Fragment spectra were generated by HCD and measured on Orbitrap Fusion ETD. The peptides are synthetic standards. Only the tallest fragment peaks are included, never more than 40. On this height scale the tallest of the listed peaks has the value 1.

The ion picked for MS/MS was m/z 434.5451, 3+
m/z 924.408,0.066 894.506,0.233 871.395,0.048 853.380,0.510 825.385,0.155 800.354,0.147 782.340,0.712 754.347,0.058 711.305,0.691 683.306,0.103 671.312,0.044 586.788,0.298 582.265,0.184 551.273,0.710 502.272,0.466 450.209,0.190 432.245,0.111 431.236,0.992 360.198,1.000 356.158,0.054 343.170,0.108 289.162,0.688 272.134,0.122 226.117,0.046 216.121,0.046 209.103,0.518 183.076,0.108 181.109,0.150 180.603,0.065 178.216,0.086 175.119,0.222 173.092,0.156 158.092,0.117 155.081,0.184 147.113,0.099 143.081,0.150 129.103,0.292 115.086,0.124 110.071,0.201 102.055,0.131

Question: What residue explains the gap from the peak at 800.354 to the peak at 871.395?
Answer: Observed 71.041, residue mass 71.037, matched to alanine (A).

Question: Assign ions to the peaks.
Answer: {"102.055": "a1", "115.086": "internal-AA-CO", "143.081": "internal-AA", "158.092": "y1-NH3", "173.092": "a2", "175.119": "y1", "180.603": "y4 2+", "183.076": "b2-H2O", "216.121": "y5 2+", "272.134": "y3-NH3", "289.162": "y3", "343.170": "y4-NH3", "356.158": "b7-H2O 2+", "360.198": "y4", "431.236": "y5", "432.245": "y5 M+1", "502.272": "y6", "551.273": "y12 2+", "582.265": "b6-H2O", "586.788": "y13 2+", "711.305": "b7-H2O", "782.340": "b8-H2O", "800.354": "b8", "853.380": "b9-H2O", "871.395": "b9", "924.408": "b10-H2O"}

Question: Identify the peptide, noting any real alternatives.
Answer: EAGARDEAAAAGGR, 99%

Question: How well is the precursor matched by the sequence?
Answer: The calculated m/z is 434.5446, so the error is +1.1 ppm.